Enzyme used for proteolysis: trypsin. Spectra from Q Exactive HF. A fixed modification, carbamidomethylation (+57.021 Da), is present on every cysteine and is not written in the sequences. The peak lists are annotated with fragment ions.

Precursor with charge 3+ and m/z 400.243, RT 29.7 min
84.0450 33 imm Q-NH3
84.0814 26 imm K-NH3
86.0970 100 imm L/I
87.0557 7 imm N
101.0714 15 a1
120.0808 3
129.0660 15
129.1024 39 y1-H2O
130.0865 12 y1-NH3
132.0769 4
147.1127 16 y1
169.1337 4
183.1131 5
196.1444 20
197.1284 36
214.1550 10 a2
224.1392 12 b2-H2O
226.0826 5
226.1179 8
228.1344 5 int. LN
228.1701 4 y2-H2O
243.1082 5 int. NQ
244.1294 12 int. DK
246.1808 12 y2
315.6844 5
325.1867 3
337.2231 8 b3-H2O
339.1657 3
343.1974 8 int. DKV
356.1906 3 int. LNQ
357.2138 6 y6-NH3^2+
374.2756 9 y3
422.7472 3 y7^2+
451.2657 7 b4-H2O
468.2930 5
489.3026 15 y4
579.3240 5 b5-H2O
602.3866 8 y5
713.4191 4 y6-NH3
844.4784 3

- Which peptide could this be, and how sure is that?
  QILNQIDKVK 0.99

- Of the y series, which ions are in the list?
  y1, y2, y3, y4, y5 and y7.

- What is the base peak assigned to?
  The peak at m/z 86.0970 is imm L/I: the immonium ion of leucine or isoleucine.

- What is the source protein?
  Alpha-2-HS-glycoprotein (Ahsg, P24090, Rattus norvegicus), residues 58 to 67.